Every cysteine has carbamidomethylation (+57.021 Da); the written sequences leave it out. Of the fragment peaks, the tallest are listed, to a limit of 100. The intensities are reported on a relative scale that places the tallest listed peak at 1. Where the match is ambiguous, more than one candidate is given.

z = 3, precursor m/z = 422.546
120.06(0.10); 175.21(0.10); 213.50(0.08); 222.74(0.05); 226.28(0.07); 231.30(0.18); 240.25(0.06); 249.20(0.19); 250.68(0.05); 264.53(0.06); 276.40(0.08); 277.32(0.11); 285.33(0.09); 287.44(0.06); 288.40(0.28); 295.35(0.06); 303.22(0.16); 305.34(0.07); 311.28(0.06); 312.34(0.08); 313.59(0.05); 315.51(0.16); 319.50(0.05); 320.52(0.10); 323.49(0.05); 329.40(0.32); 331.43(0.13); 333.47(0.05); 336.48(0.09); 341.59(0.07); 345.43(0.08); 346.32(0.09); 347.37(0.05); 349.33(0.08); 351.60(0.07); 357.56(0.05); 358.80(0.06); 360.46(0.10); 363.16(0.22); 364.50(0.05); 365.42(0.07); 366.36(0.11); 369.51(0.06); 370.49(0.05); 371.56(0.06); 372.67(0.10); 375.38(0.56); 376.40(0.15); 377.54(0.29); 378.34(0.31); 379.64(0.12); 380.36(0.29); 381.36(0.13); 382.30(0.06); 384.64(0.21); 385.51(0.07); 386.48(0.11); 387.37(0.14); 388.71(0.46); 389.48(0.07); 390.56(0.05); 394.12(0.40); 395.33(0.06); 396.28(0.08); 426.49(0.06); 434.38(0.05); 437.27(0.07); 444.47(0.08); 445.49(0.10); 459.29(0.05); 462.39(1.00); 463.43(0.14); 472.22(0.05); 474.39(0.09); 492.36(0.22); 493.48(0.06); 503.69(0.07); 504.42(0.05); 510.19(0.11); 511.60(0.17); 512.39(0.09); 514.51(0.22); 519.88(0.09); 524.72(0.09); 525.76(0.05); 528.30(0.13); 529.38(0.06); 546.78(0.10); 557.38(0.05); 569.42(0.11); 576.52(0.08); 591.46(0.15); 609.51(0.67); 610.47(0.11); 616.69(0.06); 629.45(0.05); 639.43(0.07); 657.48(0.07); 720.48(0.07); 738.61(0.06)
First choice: DKHFEFSSLR - confident
PTMs: none | Share of listed intensity explained: 32% | Backbone bonds with an ion: 6 of 9 | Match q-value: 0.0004 | Precursor neutral mass: 1264.616 Da | Order taken from the database: D1-F4
Fragment annotation: 175.21 y1, 226.28 b2-H2O, 288.40 y2, 305.34 y5++, 329.40 b5++, 375.38 y3, 376.40 y3 iso1, 394.12 b6-H2O++, 462.39 y4, 463.43 y4 iso1, 609.51 y5, 610.47 y5 iso1, 657.48 b5, 738.61 y6

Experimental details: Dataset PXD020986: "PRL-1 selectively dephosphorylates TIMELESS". Material from Drosophila melanogaster was analysed. Conditions of this sample: strain: S2; material: cells, immunoprecipitated gel band. Enzyme used for proteolysis: trypsin. For these measurements the instrument was LTQ Orbitrap Elite and fragmentation was done by CID. Expect fragment mass errors of up to 0.5 m/z.